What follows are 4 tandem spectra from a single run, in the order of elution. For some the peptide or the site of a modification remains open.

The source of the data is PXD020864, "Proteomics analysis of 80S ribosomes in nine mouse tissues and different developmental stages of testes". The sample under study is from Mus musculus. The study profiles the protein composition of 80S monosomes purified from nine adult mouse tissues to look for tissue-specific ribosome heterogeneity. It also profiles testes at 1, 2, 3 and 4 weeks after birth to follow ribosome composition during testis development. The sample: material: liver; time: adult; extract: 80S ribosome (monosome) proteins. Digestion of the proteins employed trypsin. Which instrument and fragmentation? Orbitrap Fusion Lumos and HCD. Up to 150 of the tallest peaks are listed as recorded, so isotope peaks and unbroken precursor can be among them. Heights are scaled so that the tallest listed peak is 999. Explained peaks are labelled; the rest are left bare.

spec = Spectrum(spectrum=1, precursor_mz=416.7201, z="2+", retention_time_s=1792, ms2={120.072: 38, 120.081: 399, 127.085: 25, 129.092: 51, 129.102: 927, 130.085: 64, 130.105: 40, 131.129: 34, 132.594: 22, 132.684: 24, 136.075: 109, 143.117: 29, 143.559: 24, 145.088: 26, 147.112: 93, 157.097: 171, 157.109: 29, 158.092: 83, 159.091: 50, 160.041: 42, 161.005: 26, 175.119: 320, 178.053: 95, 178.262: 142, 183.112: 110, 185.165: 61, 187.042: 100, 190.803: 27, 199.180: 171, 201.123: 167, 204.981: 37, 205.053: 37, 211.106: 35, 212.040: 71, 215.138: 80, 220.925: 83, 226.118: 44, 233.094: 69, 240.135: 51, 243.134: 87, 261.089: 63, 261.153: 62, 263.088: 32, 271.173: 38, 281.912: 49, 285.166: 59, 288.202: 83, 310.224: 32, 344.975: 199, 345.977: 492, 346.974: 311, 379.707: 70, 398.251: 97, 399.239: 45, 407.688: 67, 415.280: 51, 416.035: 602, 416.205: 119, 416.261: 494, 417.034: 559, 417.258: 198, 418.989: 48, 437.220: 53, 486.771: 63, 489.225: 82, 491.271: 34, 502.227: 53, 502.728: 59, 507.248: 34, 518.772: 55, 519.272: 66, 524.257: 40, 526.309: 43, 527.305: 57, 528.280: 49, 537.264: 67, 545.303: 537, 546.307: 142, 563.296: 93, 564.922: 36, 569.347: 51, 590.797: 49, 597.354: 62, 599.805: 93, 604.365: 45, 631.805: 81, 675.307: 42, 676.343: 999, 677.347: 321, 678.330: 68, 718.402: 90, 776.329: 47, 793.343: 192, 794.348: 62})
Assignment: not identified

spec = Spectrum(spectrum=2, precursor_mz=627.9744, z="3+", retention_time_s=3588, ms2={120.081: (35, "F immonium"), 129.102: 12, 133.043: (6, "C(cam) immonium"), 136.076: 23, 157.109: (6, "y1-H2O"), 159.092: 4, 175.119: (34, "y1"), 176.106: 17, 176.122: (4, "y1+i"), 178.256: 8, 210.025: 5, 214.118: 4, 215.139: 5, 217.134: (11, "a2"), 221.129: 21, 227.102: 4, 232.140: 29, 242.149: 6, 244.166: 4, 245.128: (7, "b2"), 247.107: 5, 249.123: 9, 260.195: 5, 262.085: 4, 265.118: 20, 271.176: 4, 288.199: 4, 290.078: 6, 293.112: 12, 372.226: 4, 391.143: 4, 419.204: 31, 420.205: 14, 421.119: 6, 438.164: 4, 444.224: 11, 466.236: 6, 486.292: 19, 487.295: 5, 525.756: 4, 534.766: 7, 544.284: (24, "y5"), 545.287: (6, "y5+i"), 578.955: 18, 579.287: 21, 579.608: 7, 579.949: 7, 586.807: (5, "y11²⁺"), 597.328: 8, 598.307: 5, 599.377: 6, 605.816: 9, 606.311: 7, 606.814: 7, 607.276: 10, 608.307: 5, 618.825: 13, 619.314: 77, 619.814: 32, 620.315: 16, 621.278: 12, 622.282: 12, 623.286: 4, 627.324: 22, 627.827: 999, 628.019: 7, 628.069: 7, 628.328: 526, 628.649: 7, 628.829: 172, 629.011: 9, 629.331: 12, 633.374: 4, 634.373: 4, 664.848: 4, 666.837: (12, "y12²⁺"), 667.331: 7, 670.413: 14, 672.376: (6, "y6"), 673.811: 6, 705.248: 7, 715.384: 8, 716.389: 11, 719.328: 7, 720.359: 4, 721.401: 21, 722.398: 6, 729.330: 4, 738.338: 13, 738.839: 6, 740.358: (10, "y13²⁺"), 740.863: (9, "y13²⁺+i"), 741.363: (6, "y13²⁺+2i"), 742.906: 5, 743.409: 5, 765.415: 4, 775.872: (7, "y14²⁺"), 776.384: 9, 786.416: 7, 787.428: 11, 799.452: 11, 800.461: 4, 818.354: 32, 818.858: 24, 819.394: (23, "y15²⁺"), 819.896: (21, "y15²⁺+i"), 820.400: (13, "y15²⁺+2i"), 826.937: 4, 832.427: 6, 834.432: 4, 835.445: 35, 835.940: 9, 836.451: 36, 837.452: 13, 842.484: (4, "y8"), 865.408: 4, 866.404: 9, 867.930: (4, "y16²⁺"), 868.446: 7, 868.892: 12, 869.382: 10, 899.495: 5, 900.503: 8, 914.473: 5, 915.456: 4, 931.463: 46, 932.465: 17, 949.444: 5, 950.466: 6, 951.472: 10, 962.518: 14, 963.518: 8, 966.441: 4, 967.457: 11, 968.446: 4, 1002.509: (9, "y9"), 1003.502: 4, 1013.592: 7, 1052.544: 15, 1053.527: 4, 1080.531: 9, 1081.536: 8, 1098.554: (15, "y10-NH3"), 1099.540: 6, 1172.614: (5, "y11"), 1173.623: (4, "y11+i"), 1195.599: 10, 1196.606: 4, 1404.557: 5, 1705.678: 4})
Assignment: FPSAFC(cam)GIC(cam)GLKPTGNR
Reliability: 0.99
Modified residues: carbamidomethylation on C6 and carbamidomethylation on C9; Intensity explained: 9%; Cleavages seen: 11 of 16; Source protein: Fatty-acid amide hydrolase 1 (Faah, O08914); Organism: Mus musculus
Further peaks fit a co-eluting peptide: EYYEALPELK/2 at m/z 627.82, with y2 at 260.20, b2 at 293.11, y4 at 486.29, y5 at 599.38, y6 at 670.41, y7 at 799.45, y8 at 962.52

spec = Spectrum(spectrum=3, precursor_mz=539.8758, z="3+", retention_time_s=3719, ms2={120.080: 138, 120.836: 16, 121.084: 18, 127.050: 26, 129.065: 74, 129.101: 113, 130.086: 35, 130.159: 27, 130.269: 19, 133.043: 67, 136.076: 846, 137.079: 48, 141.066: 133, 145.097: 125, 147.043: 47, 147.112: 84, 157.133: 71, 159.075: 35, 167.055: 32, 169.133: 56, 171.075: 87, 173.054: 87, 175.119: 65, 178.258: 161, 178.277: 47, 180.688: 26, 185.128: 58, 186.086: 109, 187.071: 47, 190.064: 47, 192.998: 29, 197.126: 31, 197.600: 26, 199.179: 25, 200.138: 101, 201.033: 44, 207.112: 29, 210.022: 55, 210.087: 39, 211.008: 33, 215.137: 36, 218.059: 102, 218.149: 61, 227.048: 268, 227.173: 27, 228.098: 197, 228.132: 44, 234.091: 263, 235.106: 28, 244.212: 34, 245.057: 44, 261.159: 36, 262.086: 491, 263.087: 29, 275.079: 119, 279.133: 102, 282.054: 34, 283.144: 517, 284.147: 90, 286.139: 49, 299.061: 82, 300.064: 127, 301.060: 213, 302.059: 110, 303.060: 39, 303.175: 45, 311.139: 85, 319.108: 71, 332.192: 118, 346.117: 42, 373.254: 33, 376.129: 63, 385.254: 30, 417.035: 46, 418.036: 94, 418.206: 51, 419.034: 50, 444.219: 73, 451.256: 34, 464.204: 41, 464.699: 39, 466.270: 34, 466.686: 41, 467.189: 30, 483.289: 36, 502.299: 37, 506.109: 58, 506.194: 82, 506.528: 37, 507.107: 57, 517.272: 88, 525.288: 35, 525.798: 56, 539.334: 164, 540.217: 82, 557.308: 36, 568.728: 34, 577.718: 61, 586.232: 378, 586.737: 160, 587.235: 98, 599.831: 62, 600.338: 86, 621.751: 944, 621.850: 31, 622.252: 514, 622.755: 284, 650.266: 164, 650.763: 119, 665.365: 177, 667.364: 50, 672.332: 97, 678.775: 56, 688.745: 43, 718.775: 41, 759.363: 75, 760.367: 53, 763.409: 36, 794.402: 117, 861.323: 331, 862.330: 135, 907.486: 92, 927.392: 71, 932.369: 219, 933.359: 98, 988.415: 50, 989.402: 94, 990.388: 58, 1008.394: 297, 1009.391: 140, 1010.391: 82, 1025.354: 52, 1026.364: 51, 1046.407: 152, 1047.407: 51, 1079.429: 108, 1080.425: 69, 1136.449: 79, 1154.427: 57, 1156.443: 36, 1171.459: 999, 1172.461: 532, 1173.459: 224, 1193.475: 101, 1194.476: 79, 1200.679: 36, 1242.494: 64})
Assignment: none found

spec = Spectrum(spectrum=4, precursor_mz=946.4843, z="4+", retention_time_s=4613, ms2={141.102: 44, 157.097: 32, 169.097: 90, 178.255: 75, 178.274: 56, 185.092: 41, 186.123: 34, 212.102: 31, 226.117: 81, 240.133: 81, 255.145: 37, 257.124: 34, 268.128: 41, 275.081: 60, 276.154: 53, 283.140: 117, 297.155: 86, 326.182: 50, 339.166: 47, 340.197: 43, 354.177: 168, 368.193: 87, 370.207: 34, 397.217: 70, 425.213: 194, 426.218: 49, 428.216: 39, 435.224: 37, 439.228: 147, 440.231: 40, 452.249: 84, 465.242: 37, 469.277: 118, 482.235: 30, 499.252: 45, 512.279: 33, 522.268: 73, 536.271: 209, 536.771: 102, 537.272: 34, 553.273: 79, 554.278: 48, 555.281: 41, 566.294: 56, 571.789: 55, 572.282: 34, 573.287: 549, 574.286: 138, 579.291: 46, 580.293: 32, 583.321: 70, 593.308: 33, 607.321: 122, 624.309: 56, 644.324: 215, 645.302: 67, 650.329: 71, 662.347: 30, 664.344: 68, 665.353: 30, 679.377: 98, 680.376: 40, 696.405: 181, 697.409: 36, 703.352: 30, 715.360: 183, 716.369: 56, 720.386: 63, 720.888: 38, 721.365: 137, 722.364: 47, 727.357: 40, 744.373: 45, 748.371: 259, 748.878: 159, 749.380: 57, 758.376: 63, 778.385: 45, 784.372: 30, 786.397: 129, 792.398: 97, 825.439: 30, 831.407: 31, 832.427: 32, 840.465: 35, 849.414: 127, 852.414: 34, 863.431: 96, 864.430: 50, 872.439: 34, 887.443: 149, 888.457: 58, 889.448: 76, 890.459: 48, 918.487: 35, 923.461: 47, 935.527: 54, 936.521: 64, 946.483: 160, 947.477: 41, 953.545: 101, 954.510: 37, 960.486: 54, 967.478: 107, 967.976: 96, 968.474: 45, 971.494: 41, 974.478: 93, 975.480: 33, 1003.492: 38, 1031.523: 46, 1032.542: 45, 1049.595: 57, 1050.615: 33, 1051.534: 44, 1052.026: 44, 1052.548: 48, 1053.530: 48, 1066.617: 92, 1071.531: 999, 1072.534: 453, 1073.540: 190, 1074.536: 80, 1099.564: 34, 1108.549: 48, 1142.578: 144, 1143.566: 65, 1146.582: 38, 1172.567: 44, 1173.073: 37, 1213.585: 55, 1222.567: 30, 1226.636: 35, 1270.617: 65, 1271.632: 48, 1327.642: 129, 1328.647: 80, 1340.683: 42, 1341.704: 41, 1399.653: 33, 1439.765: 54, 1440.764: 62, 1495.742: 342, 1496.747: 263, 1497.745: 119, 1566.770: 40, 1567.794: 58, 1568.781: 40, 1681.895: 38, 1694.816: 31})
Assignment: not identified